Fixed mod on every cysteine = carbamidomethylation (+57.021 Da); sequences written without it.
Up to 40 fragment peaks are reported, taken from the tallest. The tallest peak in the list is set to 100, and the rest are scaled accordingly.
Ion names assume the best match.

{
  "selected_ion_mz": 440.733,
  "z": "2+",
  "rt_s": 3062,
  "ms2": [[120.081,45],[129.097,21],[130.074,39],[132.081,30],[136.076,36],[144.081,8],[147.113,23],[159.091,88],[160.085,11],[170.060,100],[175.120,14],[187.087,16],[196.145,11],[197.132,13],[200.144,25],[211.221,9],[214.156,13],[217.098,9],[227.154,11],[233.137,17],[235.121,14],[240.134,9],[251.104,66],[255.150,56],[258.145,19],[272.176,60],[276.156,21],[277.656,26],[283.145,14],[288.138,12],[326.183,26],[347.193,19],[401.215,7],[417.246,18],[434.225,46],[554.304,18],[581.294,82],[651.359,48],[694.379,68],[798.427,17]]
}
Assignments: 147.113 -> y1; 276.156 -> y2; 347.193 -> y3; 434.225 -> y4; 581.294 -> y5; 694.379 -> y6; 258.145 -> y2-H2O; 272.176 -> a2; 120.081 -> imm. F; 159.091 -> imm. W
Suggested sequence: WLFSAEK
Posterior probability: 99%
Not ruled out: -
Modified residues: none
Cleavages seen: 6 of 6
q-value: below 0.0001
Protein match: tRNA pseudouridine synthase B (truB, Q57A98)
Protein positions: 35-41
Likely interfering peptide: DYQIFPHIER (3+), giving 175.120 -> y1; 417.246 -> y3; 554.304 -> y4; 651.359 -> y5; 798.427 -> y6

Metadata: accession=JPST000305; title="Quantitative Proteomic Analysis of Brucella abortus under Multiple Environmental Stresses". In terms of species, the sample is from Brucella abortus. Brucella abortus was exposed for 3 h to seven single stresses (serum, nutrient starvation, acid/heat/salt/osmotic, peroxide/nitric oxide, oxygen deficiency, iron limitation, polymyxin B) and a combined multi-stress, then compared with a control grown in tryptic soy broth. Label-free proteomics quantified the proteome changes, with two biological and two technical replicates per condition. Recorded for this sample: strain: 104-M; material: cells. Digestion of the proteins employed trypsin. The mass spectrometer was Q Exactive.